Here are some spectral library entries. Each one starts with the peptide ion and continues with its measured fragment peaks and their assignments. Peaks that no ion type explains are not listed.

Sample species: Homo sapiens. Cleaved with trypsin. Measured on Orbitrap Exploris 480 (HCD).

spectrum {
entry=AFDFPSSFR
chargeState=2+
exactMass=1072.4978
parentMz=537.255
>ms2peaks
120.081;100 "imm F"
158.092;6 "y(1)-NH3"
175.119;38 "y(1)"
191.118;48 "a(2)"
219.112;17 "b(2)"
297.155;5 "y(5)++"
334.139;24 "b(3)"
496.252;6 "y(4)"
593.304;57 "y(5)"
740.372;28 "y(6)"
855.396;30 "y(7)"
}
ID confidence: 0.99

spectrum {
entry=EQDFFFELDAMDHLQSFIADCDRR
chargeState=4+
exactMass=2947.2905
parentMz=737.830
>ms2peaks
120.081;100 "imm F"
157.133;3 "internal-IA-CO"
166.113;17 "y(2)++"
175.119;12 "y(1)"
185.129;4 "internal-IA"
201.123;3 "internal-LD-CO"
216.098;2 "internal-QS"
229.119;3 "internal-LD"
235.107;20 "internal-SF"
240.098;29 "b(2)-H2O"
241.079;2 "b(2)-NH3"
249.123;14 "internal-FE-CO"
258.109;6 "b(2)"
263.102;11 "internal-DF"
267.149;27 "internal-FF-CO"
275.131;6 "y(4)++"
277.118;16 "internal-FE"
295.144;14 "internal-FF"
331.220;14 "y(2)"
355.124;47 "b(3)-H2O"
373.135;3 "b(3)"
390.200;2 "internal-FEL"
410.170;5 "internal-DFF"
424.186;8 "internal-FFE"
487.574;3 "y(12)+++"
487.906;3 "y(12)+++ M+1"
502.193;8 "b(4)-H2O"
525.916;3 "y(13)+++"
531.243;2 "y(4)-H2O"
549.253;7 "y(4)"
593.273;6 "y(15)+++"
605.784;4 "y(10)++"
631.620;5 "y(16)+++"
649.259;2 "b(5)-H2O"
662.328;8 "y(11)++"
669.311;11 "y(17)+++"
712.320;5 "y(18)+++"
721.854;4 "y(12)-H2O++"
730.856;35 "y(12)++"
735.315;2 "y(6)"
761.340;6 "y(19)+++"
788.367;11 "y(13)++"
853.886;12 "y(14)++"
880.904;2 "y(15)-NH3++"
881.399;2 "y(15)-NH3++ M+1"
889.407;23 "y(15)++"
937.916;3 "y(16)-H2O++"
938.405;6 "y(16)-NH3++"
946.923;23 "y(16)++"
994.462;3 "y(17)-H2O++"
994.957;5 "y(17)-NH3++"
1003.462;26 "y(17)++"
1058.979;6 "y(18)-H2O++"
1059.478;9 "y(18)-NH3++"
1067.991;21 "y(18)++"
1141.524;10 "y(19)++"
}
ID confidence: 0.99

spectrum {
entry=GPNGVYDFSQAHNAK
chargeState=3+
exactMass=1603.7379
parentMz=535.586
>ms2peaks
120.081;65 "imm F"
127.086;46 "a(2)"
129.102;100 "y(1)-H2O"
130.086;27 "y(1)-NH3"
136.075;100 "imm Y"
147.113;41 "y(1)"
155.081;29 "b(2)"
218.151;26 "y(2)"
271.141;14 "internal-NGV"
315.166;9 "y(3)-NH3"
332.193;11 "y(3)"
451.726;8 "y(8)++"
469.251;16 "y(4)"
540.286;16 "y(5)"
588.281;22 "b(6)"
590.771;12 "y(10)++"
668.347;10 "y(6)"
902.459;11 "y(8)"
1017.480;15 "y(9)"
1180.541;16 "y(10)"
}
ID confidence: 0.99

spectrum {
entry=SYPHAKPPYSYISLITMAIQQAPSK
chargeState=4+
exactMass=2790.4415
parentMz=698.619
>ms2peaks
129.102;82 "y(1)-H2O"
130.086;26 "y(1)-NH3"
136.076;86 "imm Y"
147.113;50 "y(1)"
223.108;24 "a(2)"
234.145;39 "y(2)"
251.102;21 "b(2)"
331.198;100 "y(3)"
402.237;43 "y(4)"
530.294;29 "y(5)"
641.329;35 "y(6)-NH3"
646.305;27 "b(11)++"
658.343;66 "y(6)"
702.849;20 "b(12)++"
737.357;58 "b(13)-H2O++"
746.369;56 "b(13)++"
771.434;64 "y(7)"
793.897;50 "b(14)-H2O++"
802.911;57 "b(14)++"
842.474;65 "y(8)"
859.449;23 "b(15)++"
900.967;33 "b(16)-H2O++"
973.502;27 "y(9)"
1074.563;26 "y(10)"
}
ID confidence: 0.99

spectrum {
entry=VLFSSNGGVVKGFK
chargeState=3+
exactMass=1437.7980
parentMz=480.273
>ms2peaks
120.081;100 "imm F"
129.102;26 "y(1)-H2O"
130.086;11 "y(1)-NH3"
147.077;5 "internal-SS-CO"
147.113;18 "y(1)"
157.061;4 "internal-SS-H2O"
172.072;2 "internal-NG"
175.072;5 "internal-SS"
185.165;94 "a(2)"
202.083;4 "internal-SN"
207.113;26 "internal-FS-CO"
213.160;30 "b(2)"
214.119;4 "internal-GGV"
217.097;9 "internal-FS-H2O"
228.171;4 "internal-VK"
229.094;2 "internal-NGG"
233.165;16 "internal-LF-CO"
235.108;15 "internal-FS"
259.106;2 "internal-SNG"
261.161;6 "internal-LF"
294.181;3 "y(2)"
313.188;2 "internal-GGVV"
328.162;3 "internal-NGGV"
351.203;18 "y(3)"
396.244;5 "y(8)++"
444.750;3 "y(9)-NH3++"
453.263;11 "y(9)++"
461.286;3 "y(4)-H2O"
487.776;5 "y(10)-H2O++"
488.268;8 "y(10)-NH3++"
496.780;14 "y(10)++"
531.291;2 "y(11)-H2O++"
531.787;6 "y(11)-NH3++"
540.295;25 "y(11)++"
578.366;15 "y(5)"
604.827;4 "y(12)-H2O++"
605.320;4 "y(12)-NH3++"
613.830;16 "y(12)++"
670.378;4 "y(13)++"
677.436;4 "y(6)"
734.457;12 "y(7)"
791.478;30 "y(8)"
888.496;5 "y(9)-NH3"
905.521;17 "y(9)"
975.527;7 "y(10)-NH3"
992.551;21 "y(10)"
1062.557;5 "y(11)-NH3"
1079.583;19 "y(11)"
}
ID confidence: 0.99